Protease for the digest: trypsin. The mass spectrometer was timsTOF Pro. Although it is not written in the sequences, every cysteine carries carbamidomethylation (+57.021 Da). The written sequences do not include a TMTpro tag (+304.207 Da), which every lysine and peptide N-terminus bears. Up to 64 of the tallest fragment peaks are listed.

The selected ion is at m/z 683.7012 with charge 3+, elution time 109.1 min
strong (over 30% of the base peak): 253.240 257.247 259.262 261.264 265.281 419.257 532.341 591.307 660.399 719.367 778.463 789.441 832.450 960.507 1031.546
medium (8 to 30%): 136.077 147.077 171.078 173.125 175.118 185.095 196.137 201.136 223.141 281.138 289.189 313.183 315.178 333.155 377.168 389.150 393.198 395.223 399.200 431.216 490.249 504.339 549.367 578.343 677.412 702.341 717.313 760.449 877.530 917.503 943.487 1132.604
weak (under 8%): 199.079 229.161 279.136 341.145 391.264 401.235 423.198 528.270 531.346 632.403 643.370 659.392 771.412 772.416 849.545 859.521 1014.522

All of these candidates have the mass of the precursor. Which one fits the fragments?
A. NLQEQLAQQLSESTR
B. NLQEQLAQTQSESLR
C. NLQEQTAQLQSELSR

C, namely NLQEQTAQLQSELSR. The number of matched b and y ions is 7 for A, 9 for B and 12 for C.

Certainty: 0.99
Marked peaks: 175.118 -> y1 | 591.307 -> y5 | 719.367 -> y6 | 832.450 -> y7 | 960.507 -> y8 | 1031.546 -> y9 | 1132.604 -> y10 | 419.257 -> b1 | 532.341 -> b2 | 660.399 -> b3 | 789.441 -> b4 | 917.503 -> b5 | 702.341 -> y6-NH3 | 943.487 -> y8-NH3 | 1014.522 -> y9-NH3 | 643.370 -> b3-NH3 | 772.416 -> b4-NH3 | 391.264 -> a1 | 632.403 -> a3